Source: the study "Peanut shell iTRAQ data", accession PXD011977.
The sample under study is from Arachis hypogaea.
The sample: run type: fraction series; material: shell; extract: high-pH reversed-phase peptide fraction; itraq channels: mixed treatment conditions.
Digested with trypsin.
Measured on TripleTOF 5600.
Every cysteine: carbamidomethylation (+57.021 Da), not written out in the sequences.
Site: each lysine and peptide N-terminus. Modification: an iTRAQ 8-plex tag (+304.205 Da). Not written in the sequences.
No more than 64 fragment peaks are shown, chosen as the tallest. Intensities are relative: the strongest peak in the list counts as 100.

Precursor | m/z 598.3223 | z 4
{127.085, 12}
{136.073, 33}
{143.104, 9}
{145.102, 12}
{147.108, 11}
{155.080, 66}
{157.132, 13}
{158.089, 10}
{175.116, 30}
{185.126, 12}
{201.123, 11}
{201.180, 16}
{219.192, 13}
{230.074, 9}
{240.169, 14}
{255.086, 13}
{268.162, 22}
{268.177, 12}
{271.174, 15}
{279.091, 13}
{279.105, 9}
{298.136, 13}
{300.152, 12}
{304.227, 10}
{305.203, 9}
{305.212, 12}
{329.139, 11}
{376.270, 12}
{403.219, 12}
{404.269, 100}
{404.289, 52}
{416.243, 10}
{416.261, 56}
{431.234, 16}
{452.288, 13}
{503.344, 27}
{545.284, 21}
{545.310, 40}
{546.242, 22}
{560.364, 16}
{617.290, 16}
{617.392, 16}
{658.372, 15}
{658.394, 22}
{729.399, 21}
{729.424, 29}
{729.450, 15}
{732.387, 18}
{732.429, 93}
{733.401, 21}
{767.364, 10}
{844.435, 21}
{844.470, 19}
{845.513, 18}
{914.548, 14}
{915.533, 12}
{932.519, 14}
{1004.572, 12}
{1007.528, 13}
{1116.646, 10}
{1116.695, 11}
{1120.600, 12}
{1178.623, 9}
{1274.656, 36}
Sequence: VVGGDISAIPGLYDAIEGAIR
Probability: 99%
Other possibilities: n/a
Mods: only the fixed ones; Monoisotopic mass: 2389.3160 Da; Mass error: -23.4 ppm; Matched intensity: 60%; Source protein: Synaptotagmin (Ahy_A01g001268, A0A445EMS9); Taxon: Arachis hypogaea; Order not fixed by the main ion series: A8-I9, P10-G11, G18-I20
Labelled peaks: 732.429 (b5), 155.080 (internal PG), 416.261 (y4), 404.289 (b1), 545.310 (y5), 1274.656 (y12), 136.073 (immonium Y), 175.116 (y1), 729.424 (y7), 503.344 (b2), 268.162 (internal IPG), 658.394 (y6), 844.435 (y8), 845.513 (b6), 617.290 (internal PGLYDA), 617.392 (b4), 560.364 (b3), 431.234 (internal PGLY), 271.174 (y2-NH3), 932.519 (b7), 914.548 (b7-H2O), 1007.528 (y9), 157.132 (internal AI-CO), 300.152 (internal DAI), 185.126 (internal AI), 127.085 (internal PG-CO), 305.212 (intact tag), 1120.600 (y10), 201.123 (internal IS), 158.089 (y1-NH3), 1116.646 (b9), 230.074 (internal GGD)